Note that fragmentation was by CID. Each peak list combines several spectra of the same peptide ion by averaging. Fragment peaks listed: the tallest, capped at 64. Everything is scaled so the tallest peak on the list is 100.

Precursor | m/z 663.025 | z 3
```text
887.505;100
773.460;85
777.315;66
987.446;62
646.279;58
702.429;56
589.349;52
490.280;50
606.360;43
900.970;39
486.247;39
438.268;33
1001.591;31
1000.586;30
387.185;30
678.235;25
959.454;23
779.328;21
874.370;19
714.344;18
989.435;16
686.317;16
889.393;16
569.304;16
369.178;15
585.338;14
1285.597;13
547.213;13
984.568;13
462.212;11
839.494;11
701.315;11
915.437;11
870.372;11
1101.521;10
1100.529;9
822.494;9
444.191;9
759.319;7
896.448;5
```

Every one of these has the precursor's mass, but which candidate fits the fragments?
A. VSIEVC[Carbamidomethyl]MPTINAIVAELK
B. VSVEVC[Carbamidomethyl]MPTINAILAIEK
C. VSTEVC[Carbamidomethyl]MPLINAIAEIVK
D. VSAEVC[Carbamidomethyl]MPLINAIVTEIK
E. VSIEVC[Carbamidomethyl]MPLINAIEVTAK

Candidate D: VSAEVC[Carbamidomethyl]MPLINAIVTEIK.

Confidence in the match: near certain
Marked peaks: 490.280 -> y4, 589.349 -> y5, 702.429 -> y6, 773.460 -> y7, 887.505 -> y8, 1000.586 -> y9, 900.970 -> y16^2, 387.185 -> b4, 486.247 -> b5, 646.279 -> b6, 777.315 -> b7, 874.370 -> b8, 987.446 -> b9, 1100.529 -> b10, 1285.597 -> b12, 959.454 -> a9, 438.268 -> int PLIN, 1001.591 -> y9 M+1, 1101.521 -> b10 M+1